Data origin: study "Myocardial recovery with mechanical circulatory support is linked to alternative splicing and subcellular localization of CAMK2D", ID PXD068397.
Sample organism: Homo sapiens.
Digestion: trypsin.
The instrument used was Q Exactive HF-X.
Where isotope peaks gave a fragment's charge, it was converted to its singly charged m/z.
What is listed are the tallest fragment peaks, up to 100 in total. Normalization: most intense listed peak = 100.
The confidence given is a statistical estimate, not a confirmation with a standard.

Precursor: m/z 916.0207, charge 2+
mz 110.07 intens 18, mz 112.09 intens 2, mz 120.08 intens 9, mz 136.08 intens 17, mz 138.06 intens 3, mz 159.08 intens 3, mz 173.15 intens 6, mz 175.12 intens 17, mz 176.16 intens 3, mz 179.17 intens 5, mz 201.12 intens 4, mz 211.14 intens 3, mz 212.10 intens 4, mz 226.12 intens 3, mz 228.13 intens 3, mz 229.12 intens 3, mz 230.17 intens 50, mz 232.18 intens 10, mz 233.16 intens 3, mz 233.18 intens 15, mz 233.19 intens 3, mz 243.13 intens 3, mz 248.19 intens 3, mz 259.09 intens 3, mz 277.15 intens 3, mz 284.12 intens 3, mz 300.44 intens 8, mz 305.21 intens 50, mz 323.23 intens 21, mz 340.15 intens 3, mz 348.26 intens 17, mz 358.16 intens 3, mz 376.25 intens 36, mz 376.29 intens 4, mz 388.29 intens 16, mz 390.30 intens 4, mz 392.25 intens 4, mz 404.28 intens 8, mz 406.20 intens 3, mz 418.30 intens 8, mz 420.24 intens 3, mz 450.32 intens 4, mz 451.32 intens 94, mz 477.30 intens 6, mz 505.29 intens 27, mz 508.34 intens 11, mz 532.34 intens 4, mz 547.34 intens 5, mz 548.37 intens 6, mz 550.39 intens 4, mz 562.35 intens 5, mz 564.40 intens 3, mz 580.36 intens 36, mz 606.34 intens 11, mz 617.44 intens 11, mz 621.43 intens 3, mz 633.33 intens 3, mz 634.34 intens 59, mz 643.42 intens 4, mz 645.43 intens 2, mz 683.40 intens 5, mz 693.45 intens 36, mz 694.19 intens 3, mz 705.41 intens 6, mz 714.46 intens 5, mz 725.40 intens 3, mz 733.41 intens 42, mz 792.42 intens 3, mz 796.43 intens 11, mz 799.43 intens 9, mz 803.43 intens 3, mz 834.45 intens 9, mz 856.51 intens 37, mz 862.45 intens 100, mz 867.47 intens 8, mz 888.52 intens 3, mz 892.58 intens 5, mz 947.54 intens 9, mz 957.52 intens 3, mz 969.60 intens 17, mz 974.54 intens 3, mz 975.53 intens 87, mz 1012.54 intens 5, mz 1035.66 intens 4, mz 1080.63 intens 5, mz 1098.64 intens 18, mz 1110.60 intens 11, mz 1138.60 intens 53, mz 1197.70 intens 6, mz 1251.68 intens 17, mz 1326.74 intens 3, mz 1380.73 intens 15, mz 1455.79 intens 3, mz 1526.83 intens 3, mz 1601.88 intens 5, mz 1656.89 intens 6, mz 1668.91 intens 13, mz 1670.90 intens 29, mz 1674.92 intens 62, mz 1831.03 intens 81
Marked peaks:
- b5, 862.45
- y1, 451.32
- b6, 975.53
- prec, 1831.03
- b3, 634.34
- b7, 1138.60
- cleaved tag, 305.21
- b4, 733.41
- y4, 856.51
- y3, 693.45
- b1, 376.25
- y2, 580.36
- b2, 505.29
- y6, 1098.64
- y5, 969.60
- b8, 1251.68
- a1, 348.26
- Imm-Y, 136.08
- b9, 1380.73
- a7, 1110.60
- a3, 606.34
- a6, 947.54
- a5, 834.45
- a4, 705.41
- a2, 477.30
- y7, 1197.70
- y2-18, 562.35
- y6-18, 1080.63
- int EV-28, 201.12
- int EV, 229.12
- int EL, 243.13
- int EEV, 358.16
- int LY, 277.15
- int EE, 259.09
- int EEV-18, 340.15
- int ELY, 406.20
- y9, 1455.79
- b6-18, 957.52
- y8, 1326.74
Suggested sequence: [TMTpro]-AEEVELYLEK[TMTpro] (confident, 99%)
Mods: a TMTpro tag on the N-terminus and a TMTpro tag on K10
Elemental formula: C71[13C]14H137N13[15N]4O26
Theoretical neutral mass: 1830.0272 Da
Precursor mass error: -0.2 ppm
Share of listed intensity explained: 66%
Source protein: Transmembrane protein 87A (TMEM87A, Q8NBN3)
Organism: Homo sapiens
Order taken from the database: none